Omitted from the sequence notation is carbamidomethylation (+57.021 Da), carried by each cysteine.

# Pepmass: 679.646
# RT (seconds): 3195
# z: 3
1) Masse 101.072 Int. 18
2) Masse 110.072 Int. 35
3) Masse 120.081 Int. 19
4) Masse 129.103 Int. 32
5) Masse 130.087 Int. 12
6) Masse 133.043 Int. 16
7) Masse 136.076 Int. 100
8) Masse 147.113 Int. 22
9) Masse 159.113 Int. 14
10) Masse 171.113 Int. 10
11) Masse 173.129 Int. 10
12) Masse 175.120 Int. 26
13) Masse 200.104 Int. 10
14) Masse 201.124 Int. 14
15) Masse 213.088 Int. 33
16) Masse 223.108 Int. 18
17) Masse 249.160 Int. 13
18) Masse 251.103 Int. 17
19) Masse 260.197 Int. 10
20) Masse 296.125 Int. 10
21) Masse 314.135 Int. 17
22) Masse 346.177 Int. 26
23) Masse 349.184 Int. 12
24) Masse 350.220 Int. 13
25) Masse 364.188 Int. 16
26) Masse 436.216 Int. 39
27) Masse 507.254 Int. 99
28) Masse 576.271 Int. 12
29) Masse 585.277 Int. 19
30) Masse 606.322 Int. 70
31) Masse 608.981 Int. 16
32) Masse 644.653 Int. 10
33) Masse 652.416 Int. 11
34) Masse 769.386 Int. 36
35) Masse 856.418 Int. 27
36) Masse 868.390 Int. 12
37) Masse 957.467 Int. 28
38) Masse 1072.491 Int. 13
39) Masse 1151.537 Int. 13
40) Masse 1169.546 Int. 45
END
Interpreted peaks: 101.07 (imm. Q); 136.08 (imm. Y); 171.11 (internal VA); 173.13 (internal SL-CO); 175.12 (y_1); 200.10 (internal AQ); 201.12 (internal SL); 213.09 (internal PD); 223.11 (a_2); 251.10 (b_2); 296.13 (internal PDT-H2O); 314.14 (internal PDT); 346.18 (b_3-H2O); 349.18 (y_3); 364.19 (b_3); 436.22 (y_4); 507.25 (y_5); 576.27 (y_11-H2O 2+); 585.28 (y_11 2+); 606.32 (y_6); 769.39 (y_7); 856.42 (y_8); 868.39 (b_8); 957.47 (y_9); 1072.49 (y_10); 1151.54 (y_11-H2O); 1169.55 (y_11)
Assignment: YSLMSSAQPDTSYVASSSR
Confidence in the match: 0.99
PTMs: none; Elemental formula: C85H133N23O33S; Calculated mass: 2035.9157 Da; Share of listed intensity explained: 77%; Bond coverage: 12 of 18; Protein match: Telomerase Cajal body protein 1 (WRAP53, Q9BUR4); Taxon: Homo sapiens; Observed mass: 2035.916 Da; Residues whose order the peaks leave open: Y1-S2, M4-Q8

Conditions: Sampled organism(s): Homo sapiens. Experimental condition: material: bladder tissue; method: LC-MS/MS, Q Exactive HF. Fragmentation was carried out by HCD.